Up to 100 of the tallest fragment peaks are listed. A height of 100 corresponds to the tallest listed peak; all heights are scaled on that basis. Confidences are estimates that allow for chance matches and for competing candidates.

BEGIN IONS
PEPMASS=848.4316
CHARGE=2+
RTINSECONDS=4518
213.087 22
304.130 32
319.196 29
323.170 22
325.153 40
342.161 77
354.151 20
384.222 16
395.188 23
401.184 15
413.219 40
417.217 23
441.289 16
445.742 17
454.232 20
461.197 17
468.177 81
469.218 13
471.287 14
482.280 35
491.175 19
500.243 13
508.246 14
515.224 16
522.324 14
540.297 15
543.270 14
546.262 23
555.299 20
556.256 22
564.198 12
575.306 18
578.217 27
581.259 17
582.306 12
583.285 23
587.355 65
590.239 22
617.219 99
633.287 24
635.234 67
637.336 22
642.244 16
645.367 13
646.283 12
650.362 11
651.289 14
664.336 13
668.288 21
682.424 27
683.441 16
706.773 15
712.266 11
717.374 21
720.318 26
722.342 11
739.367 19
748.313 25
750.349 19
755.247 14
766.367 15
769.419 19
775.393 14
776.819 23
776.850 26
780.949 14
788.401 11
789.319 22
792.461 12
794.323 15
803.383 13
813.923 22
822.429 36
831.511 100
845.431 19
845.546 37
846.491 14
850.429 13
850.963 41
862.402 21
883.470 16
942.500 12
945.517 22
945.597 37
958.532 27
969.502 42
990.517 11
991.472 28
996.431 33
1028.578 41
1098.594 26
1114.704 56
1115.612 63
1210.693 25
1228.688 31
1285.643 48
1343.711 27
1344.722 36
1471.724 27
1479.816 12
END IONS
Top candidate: (+26)-YYDLSAQELGELIR
Assignment confidence: about even
Not ruled out: nothing close
Observed mass: 1694.849 Da
Fragment ions: a(2) 325.153, b(3) 468.177, b(4) 581.259, y(5) 587.355, b(5) 668.288, y(6)-H2O 682.424, b(8) 996.431, y(9) 1028.578, y(10)-NH3 1098.594, y(10) 1115.612, y(11)-H2O 1210.693, y(11) 1228.688, y(12) 1343.711, y(12) iso1 1344.722

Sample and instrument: Source species: Arabidopsis thaliana. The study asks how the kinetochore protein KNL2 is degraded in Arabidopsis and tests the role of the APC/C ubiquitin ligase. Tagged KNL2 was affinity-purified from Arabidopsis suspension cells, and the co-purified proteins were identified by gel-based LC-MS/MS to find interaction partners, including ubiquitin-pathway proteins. Sample details: extract: IgG bead affinity purification, in-gel tryptic digest. The digestion used trypsin. The peptides were measured on maXis.